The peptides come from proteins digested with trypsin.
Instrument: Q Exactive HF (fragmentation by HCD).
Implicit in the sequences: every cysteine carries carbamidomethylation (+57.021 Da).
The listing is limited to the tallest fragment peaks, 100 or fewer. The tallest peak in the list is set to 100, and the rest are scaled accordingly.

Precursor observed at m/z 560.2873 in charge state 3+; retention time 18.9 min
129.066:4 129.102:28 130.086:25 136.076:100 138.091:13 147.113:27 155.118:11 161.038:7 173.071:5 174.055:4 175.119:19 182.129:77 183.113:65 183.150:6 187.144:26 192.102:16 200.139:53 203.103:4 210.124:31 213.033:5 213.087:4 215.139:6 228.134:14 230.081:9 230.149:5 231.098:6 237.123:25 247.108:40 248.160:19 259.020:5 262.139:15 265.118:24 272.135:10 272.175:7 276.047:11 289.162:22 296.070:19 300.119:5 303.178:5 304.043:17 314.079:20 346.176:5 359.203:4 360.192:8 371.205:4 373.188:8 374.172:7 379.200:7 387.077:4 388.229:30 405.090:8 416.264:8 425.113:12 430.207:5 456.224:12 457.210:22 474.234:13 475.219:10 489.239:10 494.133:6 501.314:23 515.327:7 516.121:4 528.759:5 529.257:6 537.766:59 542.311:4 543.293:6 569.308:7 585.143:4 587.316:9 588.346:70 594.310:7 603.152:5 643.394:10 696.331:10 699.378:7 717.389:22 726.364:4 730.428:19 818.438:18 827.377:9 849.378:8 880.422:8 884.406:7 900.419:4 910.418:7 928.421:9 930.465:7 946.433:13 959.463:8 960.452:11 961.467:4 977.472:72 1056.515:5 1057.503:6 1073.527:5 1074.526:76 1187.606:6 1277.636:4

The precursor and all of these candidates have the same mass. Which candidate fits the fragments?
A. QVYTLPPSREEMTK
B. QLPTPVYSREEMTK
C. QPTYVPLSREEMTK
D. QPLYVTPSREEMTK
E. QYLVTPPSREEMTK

Answer: A

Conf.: firm, 99%
Fragment assignments: imm. Y = 136.076, y9 = 1074.526, y8 = 977.472, y9++ = 537.766, a2 = 200.139, b2-H2O = 210.124, y1-H2O = 129.102, y1 = 147.113, y1-NH3 = 130.086, y2 = 248.160, b2 = 228.134, b4-H2O = 474.234, y8-NH3 = 960.452, b4-NH3 = 475.219, y8++ = 489.239, internal PPSREE = 696.331, b5-H2O = 587.316, y8-H2O = 959.463, b3-H2O = 373.188, y7 = 880.422, y3 = 379.200, b3-NH3 = 374.172, y10++ = 594.310, y9-NH3 = 1057.503, y10 = 1187.606, y9-NH3++ = 529.257, y9-H2O++ = 528.759, y2-H2O = 230.149, y9-H2O = 1056.515, y12++ = 726.364